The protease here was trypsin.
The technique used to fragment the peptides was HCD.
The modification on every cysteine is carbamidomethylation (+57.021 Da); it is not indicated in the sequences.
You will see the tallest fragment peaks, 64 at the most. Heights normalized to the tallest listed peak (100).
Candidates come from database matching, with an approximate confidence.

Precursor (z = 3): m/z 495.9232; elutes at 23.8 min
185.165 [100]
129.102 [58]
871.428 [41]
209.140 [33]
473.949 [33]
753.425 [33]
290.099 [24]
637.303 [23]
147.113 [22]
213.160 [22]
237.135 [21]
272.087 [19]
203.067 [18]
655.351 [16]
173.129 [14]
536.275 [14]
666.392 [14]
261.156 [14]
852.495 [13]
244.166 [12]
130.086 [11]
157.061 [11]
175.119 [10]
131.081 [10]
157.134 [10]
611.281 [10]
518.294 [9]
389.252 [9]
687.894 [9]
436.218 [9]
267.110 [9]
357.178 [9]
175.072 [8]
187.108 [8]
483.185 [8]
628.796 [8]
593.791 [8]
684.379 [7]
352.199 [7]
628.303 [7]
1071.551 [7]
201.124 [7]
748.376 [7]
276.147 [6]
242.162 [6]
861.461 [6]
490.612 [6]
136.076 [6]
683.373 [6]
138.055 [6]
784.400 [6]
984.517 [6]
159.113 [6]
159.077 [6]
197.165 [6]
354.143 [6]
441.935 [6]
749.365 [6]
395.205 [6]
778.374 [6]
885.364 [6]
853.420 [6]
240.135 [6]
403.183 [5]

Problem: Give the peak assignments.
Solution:
147.11 y1
261.16 y2
131.08 y2(2+)
389.25 y3
518.29 y4
655.35 y5
784.40 y6
871.43 y7
436.22 y7(2+)
984.52 y8
1071.55 y9
536.28 y9(2+)
593.79 y10(2+)
637.30 y11(2+)
213.16 b2
129.10 y1-H2O
130.09 y1-NH3
853.42 y7-H2O
628.30 y11-H2O(2+)
628.80 y11-NH3(2+)
185.17 a2
159.11 internal-VS-CO
173.13 internal-SL-CO
175.07 internal-SD-CO
187.11 internal-VS
201.12 internal-SL
203.07 internal-SD
267.11 internal-EH
272.09 internal-SDS-H2O
290.10 internal-SDS
354.14 internal-SEH
395.21 internal-HEK
403.18 internal-SDSL
483.19 internal-SEHE

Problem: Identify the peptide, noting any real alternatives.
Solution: {"LVSDSLSEHEKNK": 0.99}

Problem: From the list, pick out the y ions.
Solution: y1, y2, y3, y4, y5, y6, y7, y8, y9, y10 and y11.

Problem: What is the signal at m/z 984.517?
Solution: It is y8 at m/z 984.517: the last 8 residues (LSEHEKNK), charge 1+.

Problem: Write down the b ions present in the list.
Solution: b2.